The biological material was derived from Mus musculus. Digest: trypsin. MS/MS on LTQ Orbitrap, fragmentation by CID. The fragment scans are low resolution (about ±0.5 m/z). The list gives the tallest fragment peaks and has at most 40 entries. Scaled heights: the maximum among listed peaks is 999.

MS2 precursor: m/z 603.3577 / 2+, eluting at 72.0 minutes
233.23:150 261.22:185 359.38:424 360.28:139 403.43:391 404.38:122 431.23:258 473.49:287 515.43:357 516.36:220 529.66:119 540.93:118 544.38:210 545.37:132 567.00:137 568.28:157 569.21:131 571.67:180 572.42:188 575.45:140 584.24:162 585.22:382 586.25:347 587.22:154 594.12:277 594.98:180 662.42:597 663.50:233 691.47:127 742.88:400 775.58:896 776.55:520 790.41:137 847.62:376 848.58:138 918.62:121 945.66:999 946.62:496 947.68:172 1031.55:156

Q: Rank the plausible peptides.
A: FLGILM(+15.99)GVAIR - 99%

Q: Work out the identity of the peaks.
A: 359.38 y3, 515.43 y5, 662.42 y6, 775.58 y7, 945.66 y9, 473.49 y9²⁺, 261.22 b2, 431.23 b4, 544.38 b5, 691.47 b6, 847.62 b8, 918.62 b9, 1031.55 b10, 233.23 a2, 360.28 y3 M+1, 663.50 y6 M+1, 776.55 y7 M+1, 848.58 b8 M+1, 946.62 y9 M+1

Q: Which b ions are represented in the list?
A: b2, b4, b5, b6, b8, b9 and b10.

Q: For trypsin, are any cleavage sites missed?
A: It has none.